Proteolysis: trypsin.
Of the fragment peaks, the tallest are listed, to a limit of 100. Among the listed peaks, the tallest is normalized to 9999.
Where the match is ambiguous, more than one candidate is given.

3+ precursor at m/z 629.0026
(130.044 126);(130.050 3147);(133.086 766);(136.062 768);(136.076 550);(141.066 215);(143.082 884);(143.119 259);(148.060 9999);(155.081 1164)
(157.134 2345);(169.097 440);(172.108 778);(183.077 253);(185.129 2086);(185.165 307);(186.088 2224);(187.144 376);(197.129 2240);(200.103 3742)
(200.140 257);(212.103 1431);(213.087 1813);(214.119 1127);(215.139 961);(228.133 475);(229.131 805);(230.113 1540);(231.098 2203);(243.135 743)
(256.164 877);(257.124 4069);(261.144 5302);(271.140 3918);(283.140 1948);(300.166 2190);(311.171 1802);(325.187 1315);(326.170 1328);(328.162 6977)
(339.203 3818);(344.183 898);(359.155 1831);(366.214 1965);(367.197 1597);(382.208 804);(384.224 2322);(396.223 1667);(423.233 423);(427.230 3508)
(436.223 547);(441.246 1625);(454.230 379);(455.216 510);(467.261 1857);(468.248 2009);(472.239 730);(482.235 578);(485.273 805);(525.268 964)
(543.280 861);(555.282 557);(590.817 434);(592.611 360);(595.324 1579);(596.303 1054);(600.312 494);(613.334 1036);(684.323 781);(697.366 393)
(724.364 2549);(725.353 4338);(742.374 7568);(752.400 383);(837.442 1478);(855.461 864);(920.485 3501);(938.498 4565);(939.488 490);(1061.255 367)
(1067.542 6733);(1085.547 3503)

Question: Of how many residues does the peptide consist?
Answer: 19 residues in total.

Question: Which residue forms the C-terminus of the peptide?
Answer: Glutamate (E).

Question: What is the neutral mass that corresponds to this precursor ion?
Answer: Mass (neutral) 1883.986 Da, computed as (m/z − 1.00728) × 3.

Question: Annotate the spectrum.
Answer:
m/z 130.05: y1-H2O
m/z 143.08: internal-AA
m/z 148.06: y1
m/z 157.13: internal-AI-CO
m/z 172.11: a2
m/z 183.08: b2-NH3
m/z 185.13: internal-AI
m/z 186.09: internal-GGA
m/z 187.14: internal-IT-CO
m/z 197.13: internal-IT-H2O
m/z 200.10: b2
m/z 212.10: internal-TQ-H2O
m/z 213.09: internal-TE-H2O
m/z 214.12: internal-VGG
m/z 215.14: internal-IT
m/z 230.11: internal-TQ
m/z 231.10: internal-TE
m/z 243.14: y2-H2O
m/z 256.16: internal-AAI
m/z 257.12: internal-GGAA
m/z 261.14: y2
m/z 271.14: b3
m/z 326.17: internal-EIT-H2O
m/z 344.18: internal-EIT
m/z 359.16: internal-TQE
m/z 366.21: b4-H2O
m/z 367.20: b4-NH3
m/z 384.22: b4
m/z 467.26: b5-H2O
m/z 468.25: b5-NH3
m/z 472.24: internal-ITQE
m/z 485.27: b5
m/z 595.32: b6-H2O
m/z 596.30: b6-NH3
m/z 613.33: b6
m/z 724.36: b7-H2O
m/z 725.35: b7-NH3
m/z 742.37: b7
m/z 837.44: b8-H2O
m/z 855.46: b8
m/z 938.50: b9-H2O
m/z 939.49: b9-NH3
m/z 1067.54: b10-H2O
m/z 1085.55: b10

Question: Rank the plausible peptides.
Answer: QAAITQEITEIVGGAAALE
Confidence: confident
Next best: n/a

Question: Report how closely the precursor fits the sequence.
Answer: Computed m/z 629.0020, giving +1.0 ppm error.

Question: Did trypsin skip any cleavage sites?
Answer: None were missed.

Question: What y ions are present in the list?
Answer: y1 and y2.